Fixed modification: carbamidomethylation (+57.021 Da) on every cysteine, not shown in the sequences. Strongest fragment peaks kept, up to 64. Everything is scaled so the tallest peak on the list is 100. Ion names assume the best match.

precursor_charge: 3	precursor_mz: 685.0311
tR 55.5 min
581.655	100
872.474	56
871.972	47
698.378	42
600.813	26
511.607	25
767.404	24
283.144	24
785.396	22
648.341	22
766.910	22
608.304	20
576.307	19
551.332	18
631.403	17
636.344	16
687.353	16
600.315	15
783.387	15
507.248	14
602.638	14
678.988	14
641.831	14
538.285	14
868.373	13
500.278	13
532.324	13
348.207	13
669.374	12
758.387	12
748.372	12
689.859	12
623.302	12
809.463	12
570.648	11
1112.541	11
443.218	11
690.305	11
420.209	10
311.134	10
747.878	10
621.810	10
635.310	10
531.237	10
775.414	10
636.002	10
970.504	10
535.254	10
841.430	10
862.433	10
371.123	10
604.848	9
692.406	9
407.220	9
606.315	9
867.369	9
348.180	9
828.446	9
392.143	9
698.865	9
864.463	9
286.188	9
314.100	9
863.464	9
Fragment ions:
535.254: y(4)
648.341: y(5) +L
785.396: y(6) +H
507.248: y(8)²⁺ +NN
1112.541: y(9) +V
606.315: y(10)²⁺ +V
641.831: y(11)²⁺ +A
698.378: y(12)²⁺ +L
766.910: y(13)²⁺ +H
871.972: y(15)²⁺ +PL
636.002: y(16)³⁺ +Y
311.134: b(2) +FY
689.859: y(12)-NH3²⁺
758.387: y(13)-NH3²⁺
863.464: y(15)-NH3²⁺
283.144: a(2)
532.324: int PLHLA
872.474: y(15)²⁺ 13C
Ranking:
1. FYPLHLAVVNNHLECVK | 99%
Modified residues: only the fixed ones | Elemental formula: C95H145N25O24S | Monoisotopic mass: 2052.0615 Da | Error: +4.9 ppm | Matched intensity: 35% | Neutral mass: 2052.071 Da

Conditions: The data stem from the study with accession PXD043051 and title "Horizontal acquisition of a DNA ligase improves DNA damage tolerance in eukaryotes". This sample is of Adineta vaga origin. Conditions of this sample: material: whole animal soluble protein extract. The proteins underwent trypsin digestion. The instrument was timsTOF Pro.